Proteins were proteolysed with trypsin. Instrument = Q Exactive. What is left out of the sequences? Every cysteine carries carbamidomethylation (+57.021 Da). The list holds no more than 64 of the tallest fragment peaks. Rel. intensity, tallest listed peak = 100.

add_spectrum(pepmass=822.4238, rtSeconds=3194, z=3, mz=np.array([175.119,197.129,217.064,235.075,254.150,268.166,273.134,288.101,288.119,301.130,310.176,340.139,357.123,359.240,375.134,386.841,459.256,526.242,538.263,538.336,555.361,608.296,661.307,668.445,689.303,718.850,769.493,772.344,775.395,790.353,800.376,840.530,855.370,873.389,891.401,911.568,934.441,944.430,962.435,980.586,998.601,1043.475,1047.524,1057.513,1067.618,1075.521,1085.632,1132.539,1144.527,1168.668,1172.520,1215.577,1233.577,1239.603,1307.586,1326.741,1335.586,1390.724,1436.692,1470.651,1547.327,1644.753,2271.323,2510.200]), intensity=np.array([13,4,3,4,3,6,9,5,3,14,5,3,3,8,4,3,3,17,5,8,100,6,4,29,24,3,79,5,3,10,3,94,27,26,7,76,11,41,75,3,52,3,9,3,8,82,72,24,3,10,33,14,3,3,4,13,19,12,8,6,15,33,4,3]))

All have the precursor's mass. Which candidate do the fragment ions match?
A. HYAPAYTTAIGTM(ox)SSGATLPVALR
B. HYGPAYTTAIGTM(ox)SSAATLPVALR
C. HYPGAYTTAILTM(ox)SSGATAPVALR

Choice B, HYGPAYTTAIGTM(ox)SSAATLPVALR.

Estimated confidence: very high
Peaks accounted for: y1 = 175.119, y3 = 359.240, y5 = 555.361, y6 = 668.445, y7 = 769.493, y8 = 840.530, y9 = 911.568, y10 = 998.601, y11 = 1085.632, y14 = 1390.724, b2 = 301.130, b5 = 526.242, b6 = 689.303, b7 = 790.353, b8 = 891.401, b9 = 962.435, b10 = 1075.521, b10²⁺ = 538.263, b11 = 1132.539, y5-NH3 = 538.336, y10-H2O = 980.586, y11-H2O = 1067.618, y12-CH4SO = 1168.668, y14-CH4SO = 1326.741, b3-H2O = 340.139, b7-H2O = 772.344, b8-H2O = 873.389, b9-H2O = 944.430, b10-H2O = 1057.513, b12-H2O = 1215.577, b12-H2O²⁺ = 608.296, a2 = 273.134, a6 = 661.307, a9 = 934.441, a10 = 1047.524, internal PV = 197.129, internal M(ox)S-H2O = 217.064, internal M(ox)S = 235.075, internal PVA = 268.166